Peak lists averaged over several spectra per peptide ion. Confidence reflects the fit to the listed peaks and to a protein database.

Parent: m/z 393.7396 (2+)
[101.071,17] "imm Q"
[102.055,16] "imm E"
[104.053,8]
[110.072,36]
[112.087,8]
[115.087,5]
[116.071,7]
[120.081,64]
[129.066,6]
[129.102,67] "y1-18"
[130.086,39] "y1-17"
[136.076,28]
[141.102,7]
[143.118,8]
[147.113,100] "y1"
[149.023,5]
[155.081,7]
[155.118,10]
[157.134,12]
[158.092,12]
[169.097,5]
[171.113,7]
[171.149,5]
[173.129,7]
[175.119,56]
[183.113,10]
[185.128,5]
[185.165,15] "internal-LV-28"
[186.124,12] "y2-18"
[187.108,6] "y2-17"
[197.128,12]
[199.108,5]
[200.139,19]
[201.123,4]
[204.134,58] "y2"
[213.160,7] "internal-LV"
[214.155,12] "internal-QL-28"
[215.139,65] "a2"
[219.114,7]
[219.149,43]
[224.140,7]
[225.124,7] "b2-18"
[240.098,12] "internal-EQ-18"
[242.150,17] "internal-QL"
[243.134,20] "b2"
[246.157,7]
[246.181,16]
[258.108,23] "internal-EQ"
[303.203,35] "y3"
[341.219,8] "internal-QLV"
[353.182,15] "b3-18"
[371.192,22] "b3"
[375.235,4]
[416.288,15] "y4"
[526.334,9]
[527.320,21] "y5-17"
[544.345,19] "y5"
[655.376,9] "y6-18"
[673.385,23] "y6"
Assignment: LEQLVGK, high
Modifications: none; Elemental formula: C35H63N9O11; Share of listed intensity explained: 59%

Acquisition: Sample source (organism): Escherichia coli. Fragmentation | HCD.